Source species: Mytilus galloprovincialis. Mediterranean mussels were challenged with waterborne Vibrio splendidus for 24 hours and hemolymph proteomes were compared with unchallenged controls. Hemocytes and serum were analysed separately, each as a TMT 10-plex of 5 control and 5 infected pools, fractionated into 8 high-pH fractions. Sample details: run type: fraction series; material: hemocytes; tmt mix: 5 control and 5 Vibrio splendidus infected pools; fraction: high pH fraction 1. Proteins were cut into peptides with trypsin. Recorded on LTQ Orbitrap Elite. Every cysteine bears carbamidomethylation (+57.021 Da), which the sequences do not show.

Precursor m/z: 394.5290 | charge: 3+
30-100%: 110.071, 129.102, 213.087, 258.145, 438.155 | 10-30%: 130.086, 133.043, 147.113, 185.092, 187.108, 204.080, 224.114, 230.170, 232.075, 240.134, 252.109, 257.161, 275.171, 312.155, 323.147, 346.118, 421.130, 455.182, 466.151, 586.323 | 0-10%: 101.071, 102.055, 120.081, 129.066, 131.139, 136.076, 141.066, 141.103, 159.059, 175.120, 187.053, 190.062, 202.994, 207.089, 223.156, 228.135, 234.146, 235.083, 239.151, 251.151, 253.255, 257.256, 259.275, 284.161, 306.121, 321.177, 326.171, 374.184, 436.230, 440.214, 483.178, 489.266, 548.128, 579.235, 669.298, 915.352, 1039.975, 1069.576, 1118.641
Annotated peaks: 101.071: immonium Q | 110.071: immonium H | 129.102: y1-H2O | 130.086: y1-NH3 | 133.043: a1 | 147.113: y1 | 204.080: a2 | 232.075: b2 | 257.161: y2-H2O | 258.145: y2-NH3 | 275.171: y2 | 312.155: int PDV | 323.147: int ANH | 326.171: int LPD | 346.118: b3 | 436.230: int ANHL | 440.214: int PDVQ | 455.182: a4 | 466.151: b4-NH3 | 483.178: b4 | 489.266: y4 | 579.235: b5-NH3 | 586.323: y5
Leading candidate: CANHLPDVQK
Match probability: 99%
Mods: only the fixed ones
Formula: C49H80N16O16S
Calculated mass: 1180.5659 Da
Precursor error: -0.6 ppm
Bonds covered: 7 of 9
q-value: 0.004
Protein: Drebrin-like protein (MGAL_10B017490, A0A8B6H197)
Position in protein: 97-106
Species: Mytilus galloprovincialis
Residues whose order the peaks leave open: C1-A2, D7-V8